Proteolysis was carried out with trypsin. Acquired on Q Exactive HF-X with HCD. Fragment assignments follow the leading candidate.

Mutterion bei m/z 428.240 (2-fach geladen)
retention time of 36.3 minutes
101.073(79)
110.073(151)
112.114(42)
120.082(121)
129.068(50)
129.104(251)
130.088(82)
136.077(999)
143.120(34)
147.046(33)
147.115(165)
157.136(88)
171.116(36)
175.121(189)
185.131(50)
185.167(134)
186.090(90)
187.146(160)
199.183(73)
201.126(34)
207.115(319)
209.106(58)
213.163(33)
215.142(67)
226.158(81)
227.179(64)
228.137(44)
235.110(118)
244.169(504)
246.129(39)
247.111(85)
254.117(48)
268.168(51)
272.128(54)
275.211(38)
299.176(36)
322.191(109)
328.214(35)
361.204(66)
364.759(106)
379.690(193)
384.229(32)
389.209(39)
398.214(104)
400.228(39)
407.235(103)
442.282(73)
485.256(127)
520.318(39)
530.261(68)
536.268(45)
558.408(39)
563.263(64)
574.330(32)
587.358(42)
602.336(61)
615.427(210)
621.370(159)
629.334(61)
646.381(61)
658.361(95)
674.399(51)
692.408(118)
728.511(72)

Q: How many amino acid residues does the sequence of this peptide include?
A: A total of 7 residues.

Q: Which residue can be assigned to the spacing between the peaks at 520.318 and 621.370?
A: The distance between the peaks is 101.052, which fits the residue mass of threonine (T), 101.048.

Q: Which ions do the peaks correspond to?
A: 129.104 y1-H2O, 130.088 y1-NH3, 136.077 Imm-Y, 147.115 y1, 207.115 a2, 226.158 y2-H2O, 235.110 b2, 244.169 y2, 407.235 y3, 520.318 y4, 621.370 y5, 674.399 y6-H2O, 692.408 y6

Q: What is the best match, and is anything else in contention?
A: YATLYPK [0.99]